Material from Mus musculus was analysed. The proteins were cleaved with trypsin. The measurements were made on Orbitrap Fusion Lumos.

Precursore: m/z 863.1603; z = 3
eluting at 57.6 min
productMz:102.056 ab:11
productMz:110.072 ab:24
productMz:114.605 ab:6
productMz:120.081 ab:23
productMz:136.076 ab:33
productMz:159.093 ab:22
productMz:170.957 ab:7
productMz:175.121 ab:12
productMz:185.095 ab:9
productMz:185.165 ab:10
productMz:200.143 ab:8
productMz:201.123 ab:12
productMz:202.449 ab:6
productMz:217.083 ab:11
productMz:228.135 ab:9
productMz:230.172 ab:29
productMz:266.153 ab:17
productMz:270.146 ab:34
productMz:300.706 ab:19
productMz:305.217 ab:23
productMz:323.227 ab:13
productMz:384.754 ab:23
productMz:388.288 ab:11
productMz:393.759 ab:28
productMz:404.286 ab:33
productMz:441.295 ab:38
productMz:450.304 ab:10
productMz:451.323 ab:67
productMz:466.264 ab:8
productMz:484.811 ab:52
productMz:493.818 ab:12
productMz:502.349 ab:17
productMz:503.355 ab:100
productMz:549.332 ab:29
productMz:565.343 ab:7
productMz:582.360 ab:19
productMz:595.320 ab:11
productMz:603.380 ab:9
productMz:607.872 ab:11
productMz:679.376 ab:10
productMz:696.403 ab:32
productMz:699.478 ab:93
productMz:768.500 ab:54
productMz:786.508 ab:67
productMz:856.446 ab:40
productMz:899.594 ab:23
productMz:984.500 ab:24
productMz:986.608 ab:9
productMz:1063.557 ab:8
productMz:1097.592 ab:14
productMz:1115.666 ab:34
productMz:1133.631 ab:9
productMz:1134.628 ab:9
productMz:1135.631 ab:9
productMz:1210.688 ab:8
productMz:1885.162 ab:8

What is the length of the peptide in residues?
17 amino acid residues.

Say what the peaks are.
102.056: immonium E
136.076: immonium Y
201.123: int(SL)
217.083: int(SE)
305.217: tag ion
404.286: b1+
451.323: y1+
503.355: b2+
565.343: y2-NH3+
582.360: y2+
679.376: y3-NH3+
696.403: y3+
699.478: b4+
768.500: b5-H2O+
786.508: b5+
856.446: y4+
899.594: b6+
984.500: y5+
986.608: b7+
1097.592: y6+
1115.666: b8+
1210.688: y7+

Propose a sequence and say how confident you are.
1. (tmtpro)-VVPVSLSEVYLLQC(cam)NMK(tmtpro) - 0.99